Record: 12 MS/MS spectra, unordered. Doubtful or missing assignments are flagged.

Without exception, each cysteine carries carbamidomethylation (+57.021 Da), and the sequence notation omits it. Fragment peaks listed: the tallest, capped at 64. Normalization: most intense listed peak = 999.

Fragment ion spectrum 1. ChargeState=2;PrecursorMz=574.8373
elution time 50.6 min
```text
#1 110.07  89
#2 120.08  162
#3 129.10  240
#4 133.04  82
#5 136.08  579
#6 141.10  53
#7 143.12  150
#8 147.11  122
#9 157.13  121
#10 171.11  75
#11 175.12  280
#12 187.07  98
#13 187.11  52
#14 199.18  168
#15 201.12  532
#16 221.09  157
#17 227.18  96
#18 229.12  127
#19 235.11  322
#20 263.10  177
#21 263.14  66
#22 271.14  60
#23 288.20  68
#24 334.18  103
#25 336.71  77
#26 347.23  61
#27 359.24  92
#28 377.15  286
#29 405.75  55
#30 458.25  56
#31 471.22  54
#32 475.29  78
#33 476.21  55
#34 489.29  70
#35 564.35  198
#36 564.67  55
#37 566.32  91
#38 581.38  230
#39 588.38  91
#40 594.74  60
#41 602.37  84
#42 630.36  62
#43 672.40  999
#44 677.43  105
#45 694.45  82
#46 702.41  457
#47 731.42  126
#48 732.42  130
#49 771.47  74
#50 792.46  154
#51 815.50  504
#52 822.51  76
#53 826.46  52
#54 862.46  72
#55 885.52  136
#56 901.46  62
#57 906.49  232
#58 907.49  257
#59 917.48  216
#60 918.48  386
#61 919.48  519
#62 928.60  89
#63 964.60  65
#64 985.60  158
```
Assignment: YGIINLQSLK - 99%
Calculated mass: 1147.6601 Da | Explained intensity: 26% | Protein: DDB1- and CUL4-associated factor 4 (DCAF4, Q8WV16) | Position in protein: 199-208 | Taxon: Homo sapiens | Stretches of unproven order: S8-L9
Interpreted peaks:
147.11  y1
347.23  y3
475.29  y4
588.38  y5
702.41  y6
815.50  y7
928.60  y8
985.60  y9
221.09  b2
334.18  b3
129.10  y1-H2O
566.32  precursor-NH3^2+
136.08  imm(Y)

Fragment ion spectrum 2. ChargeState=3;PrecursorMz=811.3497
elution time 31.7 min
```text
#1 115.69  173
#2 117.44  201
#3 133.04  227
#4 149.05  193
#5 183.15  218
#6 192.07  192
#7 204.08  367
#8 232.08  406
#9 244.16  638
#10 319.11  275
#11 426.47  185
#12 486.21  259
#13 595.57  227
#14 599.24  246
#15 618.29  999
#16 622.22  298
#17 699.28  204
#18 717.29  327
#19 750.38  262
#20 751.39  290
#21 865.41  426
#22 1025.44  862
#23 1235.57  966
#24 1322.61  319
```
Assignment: CASESSISSSNSPLCDSSFNAPK - 90%
Calculated mass: 2431.0268 Da | Explained intensity: 73% | Protein: Bromodomain-containing protein 1 (BRD1, O95696) | Position in protein: 850-872 | Taxon: Homo sapiens | Stretches of unproven order: C1-A2, E4-S6, I7-N11, P13-L14, S17-A21, P22-K23
Interpreted peaks:
244.16  y2
750.38  y7
865.41  y8
1025.44  y9
1235.57  y11
618.29  y11^2+
1322.61  y12
232.08  b2
319.11  b3
622.22  b6
717.29  b7-H2O
133.04  a1
204.08  a2

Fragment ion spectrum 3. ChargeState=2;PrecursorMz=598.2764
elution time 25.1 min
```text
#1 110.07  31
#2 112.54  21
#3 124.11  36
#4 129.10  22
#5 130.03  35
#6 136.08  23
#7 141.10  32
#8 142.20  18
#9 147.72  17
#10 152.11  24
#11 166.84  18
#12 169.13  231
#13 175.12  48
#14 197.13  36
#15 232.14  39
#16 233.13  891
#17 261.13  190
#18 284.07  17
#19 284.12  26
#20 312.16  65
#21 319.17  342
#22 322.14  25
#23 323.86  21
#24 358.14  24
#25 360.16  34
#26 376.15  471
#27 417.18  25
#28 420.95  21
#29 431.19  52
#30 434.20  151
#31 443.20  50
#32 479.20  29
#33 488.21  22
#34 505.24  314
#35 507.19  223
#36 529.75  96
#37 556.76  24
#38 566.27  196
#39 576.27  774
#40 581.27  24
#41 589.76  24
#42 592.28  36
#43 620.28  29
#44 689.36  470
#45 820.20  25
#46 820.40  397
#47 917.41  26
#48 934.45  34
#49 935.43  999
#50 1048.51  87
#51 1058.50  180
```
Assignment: GTSNM(ox)IACPTK - 80%
Interpreted peaks:
505.24  y4
576.27  y5
689.36  y6
360.16  b4
507.19  b5
620.28  b6
129.10  y1-H2O
488.21  y4-NH3
566.27  precursor-CH4SO^2+
589.76  precursor-NH3^2+

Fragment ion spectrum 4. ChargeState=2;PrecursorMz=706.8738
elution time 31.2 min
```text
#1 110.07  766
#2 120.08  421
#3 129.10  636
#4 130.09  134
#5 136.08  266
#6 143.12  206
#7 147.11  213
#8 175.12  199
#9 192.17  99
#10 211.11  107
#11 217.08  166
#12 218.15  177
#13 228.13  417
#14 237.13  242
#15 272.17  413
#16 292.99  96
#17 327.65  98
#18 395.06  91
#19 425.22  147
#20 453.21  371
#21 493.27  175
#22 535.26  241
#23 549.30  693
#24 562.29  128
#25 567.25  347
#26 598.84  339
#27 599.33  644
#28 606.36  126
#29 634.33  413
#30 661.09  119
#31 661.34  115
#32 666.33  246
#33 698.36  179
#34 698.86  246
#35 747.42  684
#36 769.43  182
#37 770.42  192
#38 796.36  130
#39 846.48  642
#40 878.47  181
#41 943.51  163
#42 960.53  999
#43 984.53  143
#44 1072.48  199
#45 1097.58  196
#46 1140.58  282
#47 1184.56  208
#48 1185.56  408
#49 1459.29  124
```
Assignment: TDVHNVLVSAAMR - 90%
Calculated mass: 1411.7242 Da | Explained intensity: 53% | Stretches of unproven order: T1-D2, S9-M12
Interpreted peaks:
175.12  y1
535.26  y5
634.33  y6
747.42  y7
846.48  y8
960.53  y9
1097.58  y10
549.30  y10^2+
598.84  y11^2+
217.08  b2
453.21  b4
567.25  b5
666.33  b6
878.47  b8
943.51  y9-NH3
425.22  a4
698.36  precursor-NH3^2+
237.13  int. VH
110.07  imm(H)
698.86  precursor-NH3^2+ 13C

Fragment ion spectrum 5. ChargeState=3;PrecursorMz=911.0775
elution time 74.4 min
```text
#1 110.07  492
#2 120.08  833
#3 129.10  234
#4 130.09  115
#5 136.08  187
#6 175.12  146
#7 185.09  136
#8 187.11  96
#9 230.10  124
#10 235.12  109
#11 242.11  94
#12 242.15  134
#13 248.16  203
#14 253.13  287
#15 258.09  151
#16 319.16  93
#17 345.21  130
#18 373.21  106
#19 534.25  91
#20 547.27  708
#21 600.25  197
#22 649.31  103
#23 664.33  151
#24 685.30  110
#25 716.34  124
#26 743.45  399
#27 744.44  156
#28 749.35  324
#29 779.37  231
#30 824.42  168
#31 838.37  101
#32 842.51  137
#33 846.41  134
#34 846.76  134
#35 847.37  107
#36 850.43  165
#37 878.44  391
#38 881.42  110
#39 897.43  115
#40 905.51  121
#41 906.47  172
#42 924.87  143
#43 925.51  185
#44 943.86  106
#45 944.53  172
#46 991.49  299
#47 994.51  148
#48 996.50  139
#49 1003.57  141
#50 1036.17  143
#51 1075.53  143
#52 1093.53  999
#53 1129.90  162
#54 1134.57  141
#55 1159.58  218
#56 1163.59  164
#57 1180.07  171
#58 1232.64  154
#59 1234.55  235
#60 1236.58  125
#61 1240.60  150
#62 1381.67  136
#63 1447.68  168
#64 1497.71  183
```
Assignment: ALGFDMAEGVNEPCFPGDCGIFVTK - 90%
Calculated mass: 2730.2128 Da | Explained intensity: 37% | Protein: Disks large homolog 5 (DLG5, Q8TDM6) | Position in protein: 634-658 | Taxon: Homo sapiens | Stretches of unproven order: A1-G3, F4-E12, P13-C14, G17-D18, C19-V23, T24-K25
Interpreted peaks:
248.16  y2
824.42  y7
996.50  y9
1093.53  y10
547.27  y10^2+
1240.60  y11
1497.71  y13
749.35  y13^2+
242.15  b3
1234.55  b12
129.10  y1-H2O
130.09  y1-NH3
1075.53  y10-H2O
600.25  int. PGDCGI
120.08  imm(F)

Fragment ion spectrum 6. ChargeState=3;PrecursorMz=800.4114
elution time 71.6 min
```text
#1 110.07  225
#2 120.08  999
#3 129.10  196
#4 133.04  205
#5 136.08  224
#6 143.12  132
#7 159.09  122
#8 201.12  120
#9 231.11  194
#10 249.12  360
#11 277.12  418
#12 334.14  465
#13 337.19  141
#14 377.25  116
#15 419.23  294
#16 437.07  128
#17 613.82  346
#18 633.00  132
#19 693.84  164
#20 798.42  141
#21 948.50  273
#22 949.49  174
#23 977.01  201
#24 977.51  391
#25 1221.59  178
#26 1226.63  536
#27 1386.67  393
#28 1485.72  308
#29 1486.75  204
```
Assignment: FEGLGPTVIVCPTTVMHQWVK - 90%
Calculated mass: 2398.2177 Da | Explained intensity: 74% | Protein: DNA excision repair protein ERCC-6 (ERCC6, Q03468) | Position in protein: 563-583 | Taxon: Homo sapiens | Stretches of unproven order: F1-E2, P6-I9, P12-K21
Interpreted peaks:
1226.63  y10
613.82  y10^2+
1386.67  y11
693.84  y11^2+
1485.72  y12
948.50  y16^2+
977.01  y17^2+
277.12  b2
334.14  b3
129.10  y1-H2O
249.12  a2
201.12  int. TV
110.07  imm(H)
120.08  imm(F)
133.04  imm(C(cam))
159.09  imm(W)
977.51  y17^2+ 13C

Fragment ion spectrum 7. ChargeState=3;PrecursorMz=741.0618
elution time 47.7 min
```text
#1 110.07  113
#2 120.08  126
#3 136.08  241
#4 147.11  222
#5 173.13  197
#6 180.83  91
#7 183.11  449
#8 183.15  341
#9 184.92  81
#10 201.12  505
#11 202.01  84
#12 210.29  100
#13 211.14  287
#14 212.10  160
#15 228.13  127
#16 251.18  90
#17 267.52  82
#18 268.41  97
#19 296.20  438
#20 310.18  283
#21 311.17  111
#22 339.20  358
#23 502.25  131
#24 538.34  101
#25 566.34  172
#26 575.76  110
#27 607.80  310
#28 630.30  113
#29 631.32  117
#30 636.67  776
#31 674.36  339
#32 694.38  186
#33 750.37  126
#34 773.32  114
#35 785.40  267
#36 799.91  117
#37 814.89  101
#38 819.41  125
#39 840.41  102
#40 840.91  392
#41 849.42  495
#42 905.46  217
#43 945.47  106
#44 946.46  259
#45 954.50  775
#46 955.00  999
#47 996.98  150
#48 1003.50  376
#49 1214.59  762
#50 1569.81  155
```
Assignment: VTLPLQGGIQPNPSHCLVYK - 90%
Calculated mass: 2220.1725 Da | Explained intensity: 76% | Protein: Nephrocystin-4 (NPHP4, O75161) | Position in protein: 405-424 | Taxon: Homo sapiens | Stretches of unproven order: V1-T2, P4-L5, G7-Q10, P11-N12, P13-S14, H15-V18
Interpreted peaks:
147.11  y1
310.18  y2
819.41  y6
1003.50  y8
502.25  y8^2+
1214.59  y10
607.80  y10^2+
785.40  y14^2+
849.42  y15^2+
954.50  y17^2+
636.67  y17^3+
674.36  y18^3+
201.12  b2
840.41  y15-H2O^2+
840.91  y15-NH3^2+
183.11  b2-H2O
296.20  b3-H2O
173.13  a2
183.15  int. LP-CO
211.14  int. LP
212.10  int. PN
228.13  int. GGI
339.20  int. PLQ
110.07  imm(H)
136.08  imm(Y)
955.00  y17^2+ 13C

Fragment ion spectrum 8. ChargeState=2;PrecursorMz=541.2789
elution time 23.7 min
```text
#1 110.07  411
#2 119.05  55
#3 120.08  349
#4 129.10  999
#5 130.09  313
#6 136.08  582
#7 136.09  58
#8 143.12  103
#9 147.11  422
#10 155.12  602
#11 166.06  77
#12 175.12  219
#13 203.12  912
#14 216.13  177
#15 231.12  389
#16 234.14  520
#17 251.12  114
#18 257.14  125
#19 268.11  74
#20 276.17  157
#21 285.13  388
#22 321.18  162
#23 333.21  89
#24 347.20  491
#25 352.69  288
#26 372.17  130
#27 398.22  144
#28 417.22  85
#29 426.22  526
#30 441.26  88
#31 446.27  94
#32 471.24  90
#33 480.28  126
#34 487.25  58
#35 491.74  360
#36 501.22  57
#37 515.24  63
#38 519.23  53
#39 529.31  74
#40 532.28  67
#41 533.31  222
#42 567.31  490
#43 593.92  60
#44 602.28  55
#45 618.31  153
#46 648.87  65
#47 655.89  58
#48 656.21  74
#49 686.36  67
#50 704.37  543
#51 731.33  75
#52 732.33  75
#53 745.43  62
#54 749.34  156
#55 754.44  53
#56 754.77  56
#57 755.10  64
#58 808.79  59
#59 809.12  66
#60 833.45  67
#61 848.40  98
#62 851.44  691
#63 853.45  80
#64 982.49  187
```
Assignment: VMFHSFVSK - 99%
Calculated mass: 1080.5426 Da | Explained intensity: 67% | Protein: Suppressor of SWI4 1 homolog (PPAN, Q9NQ55) | Position in protein: 295-303 | Taxon: Homo sapiens | Stretches of unproven order: none
Interpreted peaks:
147.11  y1
234.14  y2
333.21  y3
480.28  y4
567.31  y5
704.37  y6
352.69  y6^2+
851.44  y7
426.22  y7^2+
982.49  y8
491.74  y8^2+
231.12  b2
515.24  b4
602.28  b5
749.34  b6
129.10  y1-H2O
130.09  y1-NH3
216.13  y2-H2O
686.36  y6-H2O
417.22  y7-H2O^2+
731.33  b6-H2O
203.12  a2
487.25  a4
257.14  int. FH-CO
285.13  int. FH
372.17  int. FHS
471.24  int. HSFV
519.23  int. FHSF
110.07  imm(H)
120.08  imm(F)

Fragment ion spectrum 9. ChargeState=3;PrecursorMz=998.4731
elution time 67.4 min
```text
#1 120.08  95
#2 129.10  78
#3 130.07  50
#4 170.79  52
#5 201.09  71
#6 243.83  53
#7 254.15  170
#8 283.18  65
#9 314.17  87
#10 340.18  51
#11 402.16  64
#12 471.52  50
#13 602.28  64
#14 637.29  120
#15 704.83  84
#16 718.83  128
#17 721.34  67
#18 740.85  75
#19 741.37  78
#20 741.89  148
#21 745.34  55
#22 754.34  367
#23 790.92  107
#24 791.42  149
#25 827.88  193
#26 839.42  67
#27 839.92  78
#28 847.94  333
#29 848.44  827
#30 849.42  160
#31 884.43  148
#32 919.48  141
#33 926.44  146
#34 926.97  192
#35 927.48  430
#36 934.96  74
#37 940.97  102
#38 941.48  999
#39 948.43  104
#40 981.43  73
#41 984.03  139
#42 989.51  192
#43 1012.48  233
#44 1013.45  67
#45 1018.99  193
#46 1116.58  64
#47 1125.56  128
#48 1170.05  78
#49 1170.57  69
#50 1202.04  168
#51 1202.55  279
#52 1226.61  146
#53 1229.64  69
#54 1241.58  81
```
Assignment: KGYGLCHGSAGNAYAFLTLYNLTQDMK - 90%
Calculated mass: 2992.4211 Da | Explained intensity: 28% | Protein: Glutathione S-transferase LANCL1 (LANCL1, O43813) | Position in protein: 317-343 | Taxon: Homo sapiens | Stretches of unproven order: K1-N12, N21-K27
Interpreted peaks:
849.42  y7
1012.48  y8
1125.56  y9
1226.61  y10
1202.55  b12
637.29  b13^2+
718.83  b14^2+
754.34  b15^2+
827.88  b16^2+
884.43  b17^2+
129.10  y1-H2O
1013.45  b10-H2O
745.34  b15-H2O^2+
926.44  b18-NH3^2+
120.08  imm(F)

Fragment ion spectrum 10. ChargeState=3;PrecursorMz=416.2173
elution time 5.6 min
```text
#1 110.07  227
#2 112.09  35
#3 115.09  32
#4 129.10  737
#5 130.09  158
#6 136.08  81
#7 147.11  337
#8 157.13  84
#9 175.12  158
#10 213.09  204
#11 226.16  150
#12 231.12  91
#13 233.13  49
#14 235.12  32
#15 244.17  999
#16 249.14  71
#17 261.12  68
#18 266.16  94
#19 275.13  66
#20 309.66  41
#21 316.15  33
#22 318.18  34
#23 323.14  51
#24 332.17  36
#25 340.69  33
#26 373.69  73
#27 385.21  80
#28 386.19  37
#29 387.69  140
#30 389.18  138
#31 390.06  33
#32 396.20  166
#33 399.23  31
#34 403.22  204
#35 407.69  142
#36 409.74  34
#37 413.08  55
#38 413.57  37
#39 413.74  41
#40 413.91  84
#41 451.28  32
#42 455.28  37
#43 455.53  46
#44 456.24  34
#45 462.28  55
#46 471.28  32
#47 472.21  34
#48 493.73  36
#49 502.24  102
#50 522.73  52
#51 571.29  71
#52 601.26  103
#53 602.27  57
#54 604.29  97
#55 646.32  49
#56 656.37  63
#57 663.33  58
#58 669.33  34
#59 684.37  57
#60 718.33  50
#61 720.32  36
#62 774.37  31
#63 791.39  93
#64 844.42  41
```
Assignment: KHHPYQPDPK - 99%
Calculated mass: 1245.6255 Da | Explained intensity: 70% | Protein: E3 SUMO-protein ligase CBX4 (CBX4, O00257) | Position in protein: 158-167 | Taxon: Homo sapiens | Stretches of unproven order: K1-H2, P4-Y5, P7-D8
Interpreted peaks:
147.11  y1
244.17  y2
456.24  y4
844.42  y7
266.16  b2
403.22  b3
663.33  b5
332.17  b5^2+
791.39  b6
396.20  b6^2+
502.24  b8^2+
129.10  y1-H2O
130.09  y1-NH3
226.16  y2-H2O
249.14  b2-NH3
385.21  b3-H2O
386.19  b3-NH3
646.32  b5-NH3
774.37  b6-NH3
387.69  b6-NH3^2+
493.73  b8-NH3^2+
213.09  int. PD
233.13  int. PY-CO
235.12  int. HP
261.12  int. PY
275.13  int. HH
389.18  int. PYQ
110.07  imm(H)
136.08  imm(Y)

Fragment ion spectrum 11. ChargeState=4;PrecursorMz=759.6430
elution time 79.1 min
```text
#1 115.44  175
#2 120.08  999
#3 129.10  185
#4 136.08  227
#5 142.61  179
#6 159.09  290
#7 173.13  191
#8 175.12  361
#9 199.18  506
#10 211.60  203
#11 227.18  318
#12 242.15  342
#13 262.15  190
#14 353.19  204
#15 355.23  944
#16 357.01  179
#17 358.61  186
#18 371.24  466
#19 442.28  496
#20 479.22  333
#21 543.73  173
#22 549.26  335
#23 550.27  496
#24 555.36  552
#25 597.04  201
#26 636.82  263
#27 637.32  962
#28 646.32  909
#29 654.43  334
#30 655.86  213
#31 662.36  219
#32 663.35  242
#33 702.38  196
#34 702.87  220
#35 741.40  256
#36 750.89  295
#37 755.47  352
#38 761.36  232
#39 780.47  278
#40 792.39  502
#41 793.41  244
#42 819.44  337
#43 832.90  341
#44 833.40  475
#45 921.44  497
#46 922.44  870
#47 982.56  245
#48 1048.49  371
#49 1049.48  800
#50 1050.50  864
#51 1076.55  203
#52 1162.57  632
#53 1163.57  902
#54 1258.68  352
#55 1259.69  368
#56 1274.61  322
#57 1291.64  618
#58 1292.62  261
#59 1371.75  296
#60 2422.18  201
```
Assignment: SIRPQVVTTFELPGCYDMWTVIAPVR - 90%
Calculated mass: 3034.5409 Da | Explained intensity: 31% | Protein: Cleavage and polyadenylation specificity factor subunit 1 (CPSF1, Q10570) | Position in protein: 518-543 | Taxon: Homo sapiens | Stretches of unproven order: S1-P4, Q5-V7, F10-E11, P13-W19, P24-V25
Interpreted peaks:
175.12  y1
371.24  y3
442.28  y4
555.36  y5
654.43  y6
755.47  y7
832.90  y14^2+
1291.64  y22^2+
780.47  b7
982.56  b9
1258.68  b11
1371.75  b12
173.13  a2
120.08  imm(F)
136.08  imm(Y)
159.09  imm(W)
833.40  y14^2+ 13C
1259.69  b11 13C

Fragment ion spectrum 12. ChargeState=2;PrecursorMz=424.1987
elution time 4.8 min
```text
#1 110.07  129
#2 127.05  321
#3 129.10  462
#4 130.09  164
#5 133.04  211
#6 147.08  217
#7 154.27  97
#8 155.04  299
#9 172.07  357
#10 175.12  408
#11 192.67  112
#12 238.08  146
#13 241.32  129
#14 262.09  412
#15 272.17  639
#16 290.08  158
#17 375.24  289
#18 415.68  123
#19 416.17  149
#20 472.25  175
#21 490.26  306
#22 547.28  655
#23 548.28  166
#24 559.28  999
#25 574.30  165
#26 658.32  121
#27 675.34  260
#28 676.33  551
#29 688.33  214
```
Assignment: GNEGDTVR - 99%
Calculated mass: 846.3832 Da | Explained intensity: 36% | Protein: Zinc finger protein 638 (ZNF638, Q14966) | Position in protein: 1709-1716 | Taxon: Homo sapiens | Stretches of unproven order: G1-N2, T6-V7
Interpreted peaks:
175.12  y1
375.24  y3
490.26  y4
547.28  y5
676.33  y6
172.07  b2
472.25  y4-H2O
155.04  b2-NH3

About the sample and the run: This sample is of Homo sapiens origin. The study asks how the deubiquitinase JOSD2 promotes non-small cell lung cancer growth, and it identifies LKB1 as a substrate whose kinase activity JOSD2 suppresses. The sample: material: cell lysate affinity pull-down. The digesting enzyme was trypsin. Fragmentation: HCD; instrument: Q Exactive Plus.